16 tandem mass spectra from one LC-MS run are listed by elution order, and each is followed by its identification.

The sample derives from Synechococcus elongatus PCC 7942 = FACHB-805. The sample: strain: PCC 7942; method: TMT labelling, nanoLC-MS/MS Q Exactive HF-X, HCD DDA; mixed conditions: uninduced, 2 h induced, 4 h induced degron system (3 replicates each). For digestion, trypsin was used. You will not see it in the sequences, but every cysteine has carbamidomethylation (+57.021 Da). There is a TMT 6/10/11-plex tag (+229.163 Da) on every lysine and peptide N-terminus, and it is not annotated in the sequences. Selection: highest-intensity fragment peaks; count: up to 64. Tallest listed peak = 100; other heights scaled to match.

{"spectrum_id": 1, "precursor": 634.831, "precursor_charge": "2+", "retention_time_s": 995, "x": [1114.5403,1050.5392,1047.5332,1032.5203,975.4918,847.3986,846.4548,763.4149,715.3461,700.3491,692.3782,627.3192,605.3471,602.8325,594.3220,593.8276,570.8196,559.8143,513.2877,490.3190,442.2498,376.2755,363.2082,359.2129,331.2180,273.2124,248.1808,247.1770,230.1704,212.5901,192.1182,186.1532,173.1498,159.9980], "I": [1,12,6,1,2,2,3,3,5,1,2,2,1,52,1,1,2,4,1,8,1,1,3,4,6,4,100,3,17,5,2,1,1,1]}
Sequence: EM[+15.9949]ASDNK
Estimated probability: 90%
Calculated monoisotopic mass: 1267.6484 Da
Assignments: p-CH4SO++ (602.8325); cleaved tag (230.1704); y2 (490.3190); a1 (331.2180); b5-CH4SO (715.3461); b1 (359.2129); y6-CH4SO (846.4548); y5 (763.4149); y4 (692.3782); y1 (376.2755); y3 (605.3471); b3-CH4SO (513.2877); b2-CH4SO (442.2498)

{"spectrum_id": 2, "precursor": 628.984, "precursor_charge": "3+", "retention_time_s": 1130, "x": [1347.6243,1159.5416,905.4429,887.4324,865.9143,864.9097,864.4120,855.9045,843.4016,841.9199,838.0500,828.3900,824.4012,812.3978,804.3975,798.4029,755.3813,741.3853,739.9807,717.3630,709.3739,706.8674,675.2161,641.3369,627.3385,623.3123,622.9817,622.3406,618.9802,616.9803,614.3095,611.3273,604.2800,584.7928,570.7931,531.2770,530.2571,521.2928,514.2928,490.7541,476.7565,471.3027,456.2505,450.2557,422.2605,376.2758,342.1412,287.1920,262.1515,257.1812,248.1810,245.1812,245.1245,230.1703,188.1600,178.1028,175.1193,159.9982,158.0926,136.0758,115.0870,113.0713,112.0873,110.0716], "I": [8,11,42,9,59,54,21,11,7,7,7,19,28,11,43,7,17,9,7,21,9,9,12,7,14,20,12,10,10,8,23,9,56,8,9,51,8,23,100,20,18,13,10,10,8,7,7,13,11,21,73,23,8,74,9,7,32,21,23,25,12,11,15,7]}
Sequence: GYATSDRTSLGGNNSR
Estimated probability: 99%
Calculated monoisotopic mass: 1883.9289 Da
Assignments: cleaved tag (230.1703); y6 (604.2800); y10++ (531.2770); y8 (804.3975); y9 (905.4429); y1 (175.1193); b6 (824.4012); immonium Y (136.0758); b3 (521.2928); y1-NH3 (158.0926); y7 (717.3630); b7++ (490.7541); p-NH3+++ (623.3123); b13++ (755.3813); immonium R-NH3 (112.0873); b1 (287.1920); p-H2O+++ (622.9817); b14++ (812.3978); y2 (262.1515); y11-NH3 (1159.5416); b2 (450.2557); b4 (622.3406); b5 (709.3739); y9-H2O (887.4324); b9++ (584.7928); a2 (422.2605); y13-NH3 (1347.6243); y2-NH3 (245.1245); b10++ (641.3369)

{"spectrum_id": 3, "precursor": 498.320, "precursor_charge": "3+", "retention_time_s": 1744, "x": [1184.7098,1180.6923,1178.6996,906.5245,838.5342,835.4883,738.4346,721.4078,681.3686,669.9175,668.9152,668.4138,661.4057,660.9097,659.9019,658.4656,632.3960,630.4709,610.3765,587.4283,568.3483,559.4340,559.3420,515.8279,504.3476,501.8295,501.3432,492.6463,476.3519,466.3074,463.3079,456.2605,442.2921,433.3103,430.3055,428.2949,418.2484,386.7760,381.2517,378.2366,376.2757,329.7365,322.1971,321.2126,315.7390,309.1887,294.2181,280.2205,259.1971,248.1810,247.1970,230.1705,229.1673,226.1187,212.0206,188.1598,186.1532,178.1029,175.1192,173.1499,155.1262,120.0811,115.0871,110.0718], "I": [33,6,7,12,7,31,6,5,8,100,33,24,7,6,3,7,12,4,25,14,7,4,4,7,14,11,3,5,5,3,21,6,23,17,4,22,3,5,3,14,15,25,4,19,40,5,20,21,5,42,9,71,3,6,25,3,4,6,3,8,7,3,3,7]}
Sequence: KAPQFSK
Estimated probability: 99%
Calculated monoisotopic mass: 1491.9382 Da
Assignments: cleaved tag (230.1705); y5 (835.4883); b2++ (329.7365); y3 (610.3765); b4++ (442.2921); y2 (463.3079); b1++ (294.2181); y1 (376.2757); b1 (587.4283); y6 (906.5245); b5++ (515.8279); b2 (658.4656); y4 (738.4346); p-NH3+++ (492.6463); y4-NH3 (721.4078); a2 (630.4709); b6++ (559.3420); a1 (559.4340); y5++ (418.2484); immonium F (120.0811)

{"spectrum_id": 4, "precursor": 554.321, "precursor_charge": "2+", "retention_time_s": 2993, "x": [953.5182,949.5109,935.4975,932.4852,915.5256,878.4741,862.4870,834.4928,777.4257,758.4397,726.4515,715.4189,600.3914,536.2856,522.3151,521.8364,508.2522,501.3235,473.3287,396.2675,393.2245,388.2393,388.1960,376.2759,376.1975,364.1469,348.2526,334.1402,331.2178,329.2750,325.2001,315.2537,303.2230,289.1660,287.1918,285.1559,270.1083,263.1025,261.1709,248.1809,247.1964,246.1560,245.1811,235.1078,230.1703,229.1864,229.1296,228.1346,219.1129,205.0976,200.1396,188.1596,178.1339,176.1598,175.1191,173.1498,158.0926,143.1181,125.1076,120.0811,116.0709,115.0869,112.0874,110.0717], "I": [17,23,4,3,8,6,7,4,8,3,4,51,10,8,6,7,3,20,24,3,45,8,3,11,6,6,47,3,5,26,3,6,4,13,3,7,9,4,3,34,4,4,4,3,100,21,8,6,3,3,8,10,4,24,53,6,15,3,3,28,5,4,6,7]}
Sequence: TGLVDFAR
Estimated probability: 99%
Calculated monoisotopic mass: 1106.6287 Da
Assignments: cleaved tag (230.1703); y1 (175.1191); b5 (715.4189); y3 (393.2245); immonium F (120.0811); a3 (473.3287); b3 (501.3235); y1-NH3 (158.0926); b4 (600.3914); y7 (777.4257); b2 (388.2393); y2-NH3 (229.1296); b6 (862.4870); y3-NH3 (376.1975); immonium R-NH3 (112.0874); b1 (331.2178); a1 (303.2230); y2 (246.1560); a6 (834.4928); y4 (508.2522); internal-DFA (334.1402)

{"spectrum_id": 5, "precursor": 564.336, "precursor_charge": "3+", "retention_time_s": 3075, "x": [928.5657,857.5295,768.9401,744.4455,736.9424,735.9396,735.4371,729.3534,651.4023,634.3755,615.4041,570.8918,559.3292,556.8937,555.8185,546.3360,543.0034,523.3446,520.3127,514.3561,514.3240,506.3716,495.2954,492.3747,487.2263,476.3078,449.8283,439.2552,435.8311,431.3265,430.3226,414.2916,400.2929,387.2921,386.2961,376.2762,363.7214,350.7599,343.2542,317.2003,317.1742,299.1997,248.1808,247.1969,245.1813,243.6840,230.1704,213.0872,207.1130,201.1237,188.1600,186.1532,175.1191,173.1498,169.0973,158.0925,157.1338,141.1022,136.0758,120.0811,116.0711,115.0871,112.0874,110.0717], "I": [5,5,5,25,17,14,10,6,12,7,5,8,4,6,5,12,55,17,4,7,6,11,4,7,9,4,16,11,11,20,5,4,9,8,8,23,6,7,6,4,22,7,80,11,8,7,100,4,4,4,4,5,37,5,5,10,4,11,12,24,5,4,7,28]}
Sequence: LKVVIEM[+15.9949]GGDR
Estimated probability: 90%
Calculated monoisotopic mass: 1689.9853 Da
Assignments: cleaved tag (230.1704); p-CH4SO+++ (543.0034); y1 (175.1191); b4++ (449.8283); b5++ (506.3716); y1-NH3 (158.0925); b3++ (400.2929); y5-CH4SO (487.2263); b6++ (570.8918); b2++ (350.7599); immonium R-NH3 (112.0874); y7-CH4SO (729.3534); b1 (343.2542)

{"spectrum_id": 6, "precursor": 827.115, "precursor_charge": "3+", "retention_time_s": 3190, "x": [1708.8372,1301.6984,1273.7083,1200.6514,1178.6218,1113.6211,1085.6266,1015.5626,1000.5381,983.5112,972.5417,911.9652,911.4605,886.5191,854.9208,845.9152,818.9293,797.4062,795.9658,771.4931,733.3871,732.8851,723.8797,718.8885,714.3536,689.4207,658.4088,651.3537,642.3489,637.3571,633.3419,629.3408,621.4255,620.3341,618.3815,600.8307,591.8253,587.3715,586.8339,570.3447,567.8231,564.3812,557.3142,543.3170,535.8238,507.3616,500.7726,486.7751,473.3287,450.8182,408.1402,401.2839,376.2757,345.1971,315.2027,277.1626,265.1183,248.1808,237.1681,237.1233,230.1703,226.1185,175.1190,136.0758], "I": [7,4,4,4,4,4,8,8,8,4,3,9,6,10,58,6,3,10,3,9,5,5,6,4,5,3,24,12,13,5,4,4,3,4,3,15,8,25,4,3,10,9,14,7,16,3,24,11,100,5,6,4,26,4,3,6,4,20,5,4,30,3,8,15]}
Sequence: DRVNASQLSTYEDLANPK
Estimated probability: 99%
Calculated monoisotopic mass: 2478.3120 Da
Assignments: y2 (473.3287); b13++ (854.9208); cleaved tag (230.1703); y1 (376.2757); y3 (587.3715); y4 (658.4088); b7++ (500.7726); b9++ (600.8307); immonium Y (136.0758); b8++ (557.3142); b10-H2O++ (642.3489); b10++ (651.3537); y6 (886.5191); b12++ (797.4062); b14++ iso1 (911.9652); y5 (771.4931); b7 (1000.5381); b9-H2O++ (591.8253); y7 (1015.5626); a8 (1085.6266); b13 (1708.8372); b13-H2O++ (845.9152); b14++ (911.4605); internal-YED (408.1402); b11-H2O++ (723.8797); b11++ iso1 (733.3871); y2++ (237.1681); b11++ (732.8851); b8 (1113.6211); b9 (1200.6514); b7-NH3 (983.5112); internal-TY-CO (237.1233); y8 (1178.6218); internal-TY (265.1183); b1 (345.1971); b10 (1301.6984); a10 (1273.7083); y3-NH3 (570.3447); a7 (972.5417)

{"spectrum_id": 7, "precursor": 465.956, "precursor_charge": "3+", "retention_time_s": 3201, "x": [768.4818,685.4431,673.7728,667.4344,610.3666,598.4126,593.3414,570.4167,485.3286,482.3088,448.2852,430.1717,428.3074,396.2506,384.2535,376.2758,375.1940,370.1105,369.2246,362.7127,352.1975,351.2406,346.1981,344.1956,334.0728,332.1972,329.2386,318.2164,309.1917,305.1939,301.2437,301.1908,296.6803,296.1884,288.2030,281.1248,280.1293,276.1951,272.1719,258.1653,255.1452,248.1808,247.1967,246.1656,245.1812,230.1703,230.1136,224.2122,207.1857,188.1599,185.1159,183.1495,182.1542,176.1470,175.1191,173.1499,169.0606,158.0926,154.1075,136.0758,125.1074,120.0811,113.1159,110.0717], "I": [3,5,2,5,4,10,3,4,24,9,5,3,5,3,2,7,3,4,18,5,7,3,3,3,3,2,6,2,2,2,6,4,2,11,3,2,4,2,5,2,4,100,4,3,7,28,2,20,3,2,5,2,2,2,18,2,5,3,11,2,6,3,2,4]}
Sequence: VVGLSTQLPPR
Estimated probability: 99%
Calculated monoisotopic mass: 1394.8448 Da
Assignments: cleaved tag (230.1703); b3 (485.3286); y3 (369.2246); y1 (175.1191); b4 (598.4126); y4 (482.3088); y3-NH3 (352.1975); b1 (329.2386); a1 (301.2437); b5-H2O (667.4344); b5 (685.4431); y2 (272.1719); b2 (428.3074); y3++ (185.1159); a4 (570.4167); y5 (610.3666); y2-NH3 (255.1452); b6-H2O (768.4818); y1-NH3 (158.0926); y5-NH3 (593.3414)

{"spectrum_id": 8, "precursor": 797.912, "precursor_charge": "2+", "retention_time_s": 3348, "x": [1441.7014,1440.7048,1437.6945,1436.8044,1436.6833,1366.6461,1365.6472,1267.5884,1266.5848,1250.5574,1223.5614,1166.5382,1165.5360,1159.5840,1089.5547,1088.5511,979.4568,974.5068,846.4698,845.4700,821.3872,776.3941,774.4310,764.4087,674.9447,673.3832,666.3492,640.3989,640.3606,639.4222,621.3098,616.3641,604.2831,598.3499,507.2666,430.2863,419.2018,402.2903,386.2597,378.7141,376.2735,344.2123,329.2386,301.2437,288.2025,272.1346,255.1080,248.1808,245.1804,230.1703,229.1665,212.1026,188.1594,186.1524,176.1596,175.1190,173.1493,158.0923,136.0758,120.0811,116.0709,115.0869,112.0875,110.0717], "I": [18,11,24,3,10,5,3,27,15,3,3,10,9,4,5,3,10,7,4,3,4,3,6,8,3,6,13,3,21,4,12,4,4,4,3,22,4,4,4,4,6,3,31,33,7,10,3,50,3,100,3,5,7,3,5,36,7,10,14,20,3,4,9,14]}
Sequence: VTWGTAENAFNR
Estimated probability: 99%
Calculated monoisotopic mass: 1593.8102 Da
Assignments: cleaved tag (230.1703); y1 (175.1190); a1 (301.2437); b1 (329.2386); b2 (430.2863); immonium F (120.0811); y11 (1266.5848); y5 (621.3098); y10 iso1 (1166.5382); y1-NH3 (158.0923); y2-NH3 (272.1346); y9 (979.4568); immonium R-NH3 (112.0875); y10 (1165.5360); b7 (974.5068); b5 (774.4310); b4 (673.3832); b9 (1159.5840); y5-NH3 (604.2831); b3-H2O (598.3499); a2 (402.2903); b3 (616.3641); y3-NH3 (419.2018); y7 (821.3872); y4 (507.2666); b6 (845.4700); b8 (1088.5511)

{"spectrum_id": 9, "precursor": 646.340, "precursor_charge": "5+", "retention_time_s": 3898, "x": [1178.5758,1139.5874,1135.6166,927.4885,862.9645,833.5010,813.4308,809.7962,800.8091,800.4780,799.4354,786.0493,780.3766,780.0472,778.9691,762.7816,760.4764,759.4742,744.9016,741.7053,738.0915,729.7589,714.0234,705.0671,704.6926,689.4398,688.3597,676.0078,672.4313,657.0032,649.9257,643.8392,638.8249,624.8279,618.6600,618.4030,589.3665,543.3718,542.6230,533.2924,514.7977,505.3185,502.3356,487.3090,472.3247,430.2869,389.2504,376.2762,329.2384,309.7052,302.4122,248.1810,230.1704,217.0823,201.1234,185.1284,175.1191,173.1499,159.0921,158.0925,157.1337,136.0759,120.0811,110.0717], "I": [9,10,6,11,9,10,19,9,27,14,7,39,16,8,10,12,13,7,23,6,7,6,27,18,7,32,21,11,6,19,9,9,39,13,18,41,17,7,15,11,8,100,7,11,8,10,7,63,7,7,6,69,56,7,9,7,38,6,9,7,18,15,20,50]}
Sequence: RFEAYGWHVLHVENGNTDLAAIEK
Estimated probability: 90%
Calculated monoisotopic mass: 3226.6929 Da
Assignments: y2 (505.3185); y1 (376.2762); cleaved tag (230.1704); immonium H (110.0717); y3 (618.4030); b8++ (638.8249); y4 (689.4398); b10++ (744.9016); b9++ (688.3597); immonium F (120.0811); b11++ (813.4308); internal-LA-CO (157.1337); b13+++ (618.6600); b11+++ (542.6230); immonium Y (136.0759); y5 (760.4764); b13++ (927.4885); y2-H2O (487.3090); b7 (1139.5874); b12++ (862.9645); immonium W (159.0921); internal-LA (185.1284); internal-TD (217.0823); y3++ (309.7052)

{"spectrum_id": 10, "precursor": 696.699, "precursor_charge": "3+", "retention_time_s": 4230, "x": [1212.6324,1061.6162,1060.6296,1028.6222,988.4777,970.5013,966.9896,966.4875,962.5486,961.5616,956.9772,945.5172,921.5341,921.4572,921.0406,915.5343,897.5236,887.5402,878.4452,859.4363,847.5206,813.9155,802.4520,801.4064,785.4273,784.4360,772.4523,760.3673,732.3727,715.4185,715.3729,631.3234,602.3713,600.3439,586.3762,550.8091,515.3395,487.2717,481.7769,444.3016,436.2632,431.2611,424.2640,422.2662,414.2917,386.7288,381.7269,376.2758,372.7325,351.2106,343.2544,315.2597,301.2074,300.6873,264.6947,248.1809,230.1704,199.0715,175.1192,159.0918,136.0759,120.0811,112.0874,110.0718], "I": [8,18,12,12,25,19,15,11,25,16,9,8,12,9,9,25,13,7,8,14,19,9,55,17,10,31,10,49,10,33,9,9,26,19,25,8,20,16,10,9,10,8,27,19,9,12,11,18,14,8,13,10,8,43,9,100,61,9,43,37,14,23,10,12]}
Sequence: AADGSEVELWGLWNRR
Estimated probability: 90%
Calculated monoisotopic mass: 2087.0751 Da
Assignments: cleaved tag (230.1704); b6 (760.3673); y1 (175.1192); immonium W (159.0918); b8 (988.4777); y7-NH3 (970.5013); y13++ (801.4064); b3 (487.2717); b7 (859.4363); a6 (732.3727); immonium R-NH3 (112.0874); b5 (631.3234); y8++ (550.8091); y9-NH3 (1212.6324); b1 (301.2074)

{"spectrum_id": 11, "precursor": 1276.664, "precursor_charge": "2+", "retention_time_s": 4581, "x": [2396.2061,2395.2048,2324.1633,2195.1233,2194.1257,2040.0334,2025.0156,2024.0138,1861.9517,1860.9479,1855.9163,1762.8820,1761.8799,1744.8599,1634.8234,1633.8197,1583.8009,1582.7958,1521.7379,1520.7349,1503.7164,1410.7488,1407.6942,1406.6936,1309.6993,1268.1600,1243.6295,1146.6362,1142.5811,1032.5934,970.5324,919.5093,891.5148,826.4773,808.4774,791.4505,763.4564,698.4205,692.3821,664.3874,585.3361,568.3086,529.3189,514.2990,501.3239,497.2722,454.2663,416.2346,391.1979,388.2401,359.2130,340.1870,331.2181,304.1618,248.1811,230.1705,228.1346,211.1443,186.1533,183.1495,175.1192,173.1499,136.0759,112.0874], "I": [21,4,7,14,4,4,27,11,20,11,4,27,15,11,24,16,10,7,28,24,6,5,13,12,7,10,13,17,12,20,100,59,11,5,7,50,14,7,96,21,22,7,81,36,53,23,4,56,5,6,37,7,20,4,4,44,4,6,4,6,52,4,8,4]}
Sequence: EGIYVQINYTGDGSQIAPLER
Estimated probability: 99%
Calculated monoisotopic mass: 2551.3121 Da
Assignments: y9 (970.5324); b4 (692.3821); b3 (529.3189); b6 (919.5093); b2 (416.2346); a3 (501.3239); y1 (175.1192); b5 (791.4505); cleaved tag (230.1705); b1 (359.2130); y4 (514.2990); y14 iso1 (1521.7379); y16 iso1 (1762.8820); y14 (1520.7349); y15 iso1 (1634.8234); y4-NH3 (497.2722); y5 (585.3361); a4 (664.3874); b7 (1032.5934); y17 iso1 (1861.9517); a1 (331.2181); b8 (1146.6362); y15 (1633.8197); y16 (1761.8799); a5 (763.4564); y13 iso1 (1407.6942); y12 (1243.6295); y11 (1142.5811); y13 (1406.6936); y18 (2024.0138); y16-NH3 (1744.8599); y17 (1860.9479); a6 (891.5148); b12 iso1 (1583.8009); p-NH3++ (1268.1600); immonium Y (136.0759); y5-NH3 (568.3086); internal-PLE (340.1870); b12 (1582.7958); y6 (698.4205); b9 (1309.6993); y14-NH3 (1503.7164); internal-PL-CO (183.1495); a2 (388.2401); internal-PL (211.1443); y7 (826.4773); b10 (1410.7488); internal-YVQ (391.1979); y20 (2194.1257); internal-VQ (228.1346); immonium R-NH3 (112.0874); y2 (304.1618)

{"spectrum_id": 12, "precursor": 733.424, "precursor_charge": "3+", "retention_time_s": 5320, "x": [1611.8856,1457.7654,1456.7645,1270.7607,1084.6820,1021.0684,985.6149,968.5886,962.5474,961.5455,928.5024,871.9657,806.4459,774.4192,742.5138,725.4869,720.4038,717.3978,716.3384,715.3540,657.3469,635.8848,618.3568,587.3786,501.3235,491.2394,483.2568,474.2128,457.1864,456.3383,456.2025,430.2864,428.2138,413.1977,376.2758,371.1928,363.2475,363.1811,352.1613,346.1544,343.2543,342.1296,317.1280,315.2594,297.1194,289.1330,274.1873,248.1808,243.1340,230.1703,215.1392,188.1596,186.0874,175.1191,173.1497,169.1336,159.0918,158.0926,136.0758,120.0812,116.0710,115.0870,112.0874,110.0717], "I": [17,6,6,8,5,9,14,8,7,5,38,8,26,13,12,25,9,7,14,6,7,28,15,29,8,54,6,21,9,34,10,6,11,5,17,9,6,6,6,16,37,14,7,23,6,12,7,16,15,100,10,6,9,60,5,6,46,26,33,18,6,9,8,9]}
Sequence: ILMPEDWVGWPLRK
Estimated probability: 99%
Calculated monoisotopic mass: 2197.2487 Da
Assignments: cleaved tag (230.1703); immonium W (159.0918); b6 (928.5024); b1 (343.2543); b2 (456.3383); b3 (587.3786); y8++ (635.8848); y11++ (806.4459); y4-NH3 (725.4869); a1 (315.2594); y1 (376.2758); y11 (1611.8856); internal-PED (342.1296); y6 (985.6149); y4 (742.5138); y6-NH3 (968.5886); y12++ (871.9657); immonium R-NH3 (112.0874); y8 (1270.7607); y4-NH3++ (363.2475); y7 (1084.6820)
Looks chimeric with: TVATDGYNAIQIGFLEVR, charge 3, m/z 732.73; its peaks: y1 (175.1191); y2 (274.1873); b2 (430.2864); b3 (501.3235); b5 (717.3978); y6 (720.4038); b6 (774.4192); y8 (961.5455)

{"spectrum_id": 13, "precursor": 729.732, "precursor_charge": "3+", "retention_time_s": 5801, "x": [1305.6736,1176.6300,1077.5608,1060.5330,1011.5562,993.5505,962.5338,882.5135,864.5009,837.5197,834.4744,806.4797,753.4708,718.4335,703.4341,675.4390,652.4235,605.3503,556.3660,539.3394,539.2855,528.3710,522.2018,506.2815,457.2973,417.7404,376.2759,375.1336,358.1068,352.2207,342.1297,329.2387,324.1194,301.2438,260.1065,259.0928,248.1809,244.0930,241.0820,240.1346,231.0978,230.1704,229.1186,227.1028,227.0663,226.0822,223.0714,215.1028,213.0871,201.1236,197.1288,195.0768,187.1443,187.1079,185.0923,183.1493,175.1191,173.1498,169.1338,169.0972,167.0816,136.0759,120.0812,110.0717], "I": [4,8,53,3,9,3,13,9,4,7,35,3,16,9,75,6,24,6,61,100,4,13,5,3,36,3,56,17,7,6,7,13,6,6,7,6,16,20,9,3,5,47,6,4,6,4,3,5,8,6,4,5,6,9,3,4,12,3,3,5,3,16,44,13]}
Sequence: VQVFMQDVEETLYK
Estimated probability: 99%
Calculated monoisotopic mass: 2186.1699 Da
Assignments: y2 (539.3394); b4 (703.4341); b3 (556.3660); y1 (376.2759); b7 (1077.5608); cleaved tag (230.1704); immonium F (120.0812); b2 (457.2973); b5 (834.4744); y3 (652.4235); internal-QD (244.0930); internal-MQD (375.1336); y4 (753.4708); immonium Y (136.0759); a3 (528.3710); b6 (962.5338); b1 (329.2387); internal-DV-CO (187.1079); y5 (882.5135); internal-EE-H2O (241.0820); y6 (1011.5562); internal-ET-H2O (213.0871); b8 (1176.6300); internal-MQ (260.1065); a1 (301.2438); internal-EE (259.0928); internal-VE (229.1186); internal-VE-CO (201.1236); a4 (675.4390); internal-FMQD (522.2018); internal-ET (231.0978); internal-DV (215.1028); b9 (1305.6736); y5-H2O (864.5009); a5 (806.4797); y6-H2O (993.5505); b7-NH3 (1060.5330); y6++ (506.2815)

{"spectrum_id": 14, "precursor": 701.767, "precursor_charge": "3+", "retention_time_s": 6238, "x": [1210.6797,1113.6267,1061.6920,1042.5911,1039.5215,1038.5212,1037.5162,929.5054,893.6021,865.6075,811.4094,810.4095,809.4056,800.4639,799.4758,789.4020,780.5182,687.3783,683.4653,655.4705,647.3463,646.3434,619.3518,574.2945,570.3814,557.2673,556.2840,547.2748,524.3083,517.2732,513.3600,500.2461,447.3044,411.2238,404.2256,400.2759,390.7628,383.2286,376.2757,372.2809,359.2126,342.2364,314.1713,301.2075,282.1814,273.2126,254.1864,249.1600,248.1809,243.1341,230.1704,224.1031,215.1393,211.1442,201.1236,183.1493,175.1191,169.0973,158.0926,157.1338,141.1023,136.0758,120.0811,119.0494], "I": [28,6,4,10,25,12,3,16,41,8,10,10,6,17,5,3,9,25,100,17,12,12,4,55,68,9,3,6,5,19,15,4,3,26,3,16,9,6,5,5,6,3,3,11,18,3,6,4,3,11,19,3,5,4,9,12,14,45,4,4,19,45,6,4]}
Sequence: AVLGLPIPAIELLGPSASR
Estimated probability: 99%
Calculated monoisotopic mass: 2102.2666 Da
Assignments: b5 (683.4653); b4 (570.3814); y6 (574.2945); internal-PA (169.0973); b7 (893.6021); y12 (1210.6797); internal-PAIE (411.2238); y7 (687.3783); internal-PA-CO (141.1023); cleaved tag (230.1704); y5 (517.2732); internal-IPA (282.1814); y8 (800.4639); a5 (655.4705); b2 (400.2759); y9 (929.5054); b3 (513.3600); y1 (175.1191); internal-LP-CO (183.1493); internal-IE (243.1341); b1 (301.2075); y10 (1042.5911); b6 (780.5182); y6-NH3 (557.2673); a7 (865.6075); y11 (1113.6267); internal-PAIEL (524.3083); a2 (372.2809); internal-IE-CO (215.1393); internal-LP (211.1442); y5-NH3 (500.2461); y1-NH3 (158.0926); b9 (1061.6920); a1 (273.2126); y6-H2O (556.2840); internal-AIE (314.1713)

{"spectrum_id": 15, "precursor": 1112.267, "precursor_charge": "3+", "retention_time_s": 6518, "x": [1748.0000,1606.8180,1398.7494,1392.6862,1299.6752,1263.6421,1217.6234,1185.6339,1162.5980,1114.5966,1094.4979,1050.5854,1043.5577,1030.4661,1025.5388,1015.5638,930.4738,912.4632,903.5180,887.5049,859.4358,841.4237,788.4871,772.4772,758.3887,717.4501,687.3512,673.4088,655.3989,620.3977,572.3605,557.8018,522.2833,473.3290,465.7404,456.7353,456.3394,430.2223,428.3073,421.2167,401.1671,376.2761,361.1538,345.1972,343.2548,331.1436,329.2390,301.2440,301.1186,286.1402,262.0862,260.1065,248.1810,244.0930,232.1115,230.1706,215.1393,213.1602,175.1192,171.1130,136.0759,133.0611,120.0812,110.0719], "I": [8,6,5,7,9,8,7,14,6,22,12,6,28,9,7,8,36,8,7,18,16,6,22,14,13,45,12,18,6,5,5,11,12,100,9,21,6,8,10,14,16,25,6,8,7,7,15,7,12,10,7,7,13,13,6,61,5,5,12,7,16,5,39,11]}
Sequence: AEQEATALAAGGVNGIIVENFFDAPFPK
Estimated probability: 99%
Calculated monoisotopic mass: 3333.7651 Da
Assignments: y2 (473.3290); cleaved tag (230.1706); y4 (717.4501); immonium F (120.0812); b7 (930.4738); b8 (1043.5577); y1 (376.2761); y5 (788.4871); b9 (1114.5966); b6 (859.4358); b10 (1185.6339); internal-EN (244.0930); b5 (758.3887); b4 (687.3512); b12 (1299.6752); a8 (1015.5638); b7-H2O (912.4632); internal-GI (171.1130); y6 (903.5180); b8-H2O (1025.5388); y7 (1050.5854); b6-H2O (841.4237); internal-IV (213.1602); b13 (1398.7494); y3 (620.3977)

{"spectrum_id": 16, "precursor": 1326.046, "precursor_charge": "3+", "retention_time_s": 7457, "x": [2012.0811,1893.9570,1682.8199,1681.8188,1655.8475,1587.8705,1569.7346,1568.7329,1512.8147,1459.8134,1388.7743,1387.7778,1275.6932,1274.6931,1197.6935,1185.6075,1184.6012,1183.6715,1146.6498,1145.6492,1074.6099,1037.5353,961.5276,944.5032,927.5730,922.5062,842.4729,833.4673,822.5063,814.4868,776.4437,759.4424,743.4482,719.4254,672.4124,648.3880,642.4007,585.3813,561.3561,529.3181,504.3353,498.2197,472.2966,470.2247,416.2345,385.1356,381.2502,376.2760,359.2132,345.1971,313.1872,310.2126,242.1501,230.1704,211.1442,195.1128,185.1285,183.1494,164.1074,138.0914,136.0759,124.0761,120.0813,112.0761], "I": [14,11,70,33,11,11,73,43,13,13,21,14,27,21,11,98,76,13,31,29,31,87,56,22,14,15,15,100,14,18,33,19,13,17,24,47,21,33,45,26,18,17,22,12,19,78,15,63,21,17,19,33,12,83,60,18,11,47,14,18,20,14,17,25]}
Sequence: ELLSSYDFPGDDIPIVAGSALQALEAIQGGASGQK
Estimated probability: 99%
Calculated monoisotopic mass: 3975.0883 Da
Assignments: y7 (833.4673); b8 iso1 (1185.6075); b7 (1037.5353); cleaved tag (230.1704); internal-PGDD (385.1356); b8 (1184.6012); b12 iso1 (1569.7346); y1 (376.2760); internal-IP (211.1442); y8 (961.5276); internal-IP-CO (183.1494); y4 (648.3880); y3 (561.3561); b12 (1568.7329); b13 (1681.8188); b3 (585.3813); y6 (776.4437); internal-PIV (310.2126); y9 (1074.6099); y10 iso1 (1146.6498); y10 (1145.6492); y11 iso1 (1275.6932); b4 (672.4124); y8-NH3 (944.5032); b2 (472.2966); y12 iso1 (1388.7743); b1 (359.2132); y11 (1274.6931); immonium Y (136.0759); internal-ALQ (313.1872); b5 (759.4424); y2 (504.3353); internal-PGDDI (498.2197); immonium F (120.0813); y5 (719.4254); internal-PIVA (381.2502); b6 (922.5062); y12 (1387.7778); internal-LQ (242.1501); internal-AL (185.1285)